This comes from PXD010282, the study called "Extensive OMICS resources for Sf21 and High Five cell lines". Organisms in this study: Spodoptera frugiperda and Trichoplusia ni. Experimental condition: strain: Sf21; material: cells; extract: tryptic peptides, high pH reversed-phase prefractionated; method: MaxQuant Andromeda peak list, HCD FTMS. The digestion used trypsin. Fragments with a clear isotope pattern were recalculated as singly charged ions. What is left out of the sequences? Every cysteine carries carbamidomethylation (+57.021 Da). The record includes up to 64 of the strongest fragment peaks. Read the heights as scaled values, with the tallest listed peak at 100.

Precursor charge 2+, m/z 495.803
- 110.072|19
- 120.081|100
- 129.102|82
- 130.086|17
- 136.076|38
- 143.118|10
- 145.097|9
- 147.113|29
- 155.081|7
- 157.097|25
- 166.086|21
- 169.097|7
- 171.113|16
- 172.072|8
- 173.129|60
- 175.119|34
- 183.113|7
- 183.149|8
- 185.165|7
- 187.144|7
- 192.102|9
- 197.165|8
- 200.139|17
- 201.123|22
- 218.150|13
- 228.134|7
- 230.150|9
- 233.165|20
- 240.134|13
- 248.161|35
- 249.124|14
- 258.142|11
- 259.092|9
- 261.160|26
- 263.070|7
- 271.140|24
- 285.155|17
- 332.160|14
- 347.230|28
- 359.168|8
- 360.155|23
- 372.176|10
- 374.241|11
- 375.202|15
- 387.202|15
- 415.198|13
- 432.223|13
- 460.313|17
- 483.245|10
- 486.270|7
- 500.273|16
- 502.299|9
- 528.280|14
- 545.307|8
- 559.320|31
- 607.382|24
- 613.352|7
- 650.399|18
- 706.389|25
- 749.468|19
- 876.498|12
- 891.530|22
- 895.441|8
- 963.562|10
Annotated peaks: y1 +K (147.113) | y2 +T (248.161) | y3 +V (347.230) | y4 +I (460.313) | y5 +F (607.382) | y8 +GNL (891.530) | b2 +VG (157.097) | b3 +N (271.140) | y1-NH3 (130.086) | y2-H2O (230.150) | a2 (129.102) | internal GNL (285.155) | internal LFI (374.241) | internal NLF (375.202) | internal GNLF (432.223) | imm(F) (120.081)
Likeliest peptide: VGNLFIVTK [99%]
Calculated mass: 989.5910 Da
Matched intensity: 40%
Cleavages seen: 8 of 8
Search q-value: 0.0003
Neutral mass: 989.591 Da
Residues whose order the peaks leave open: none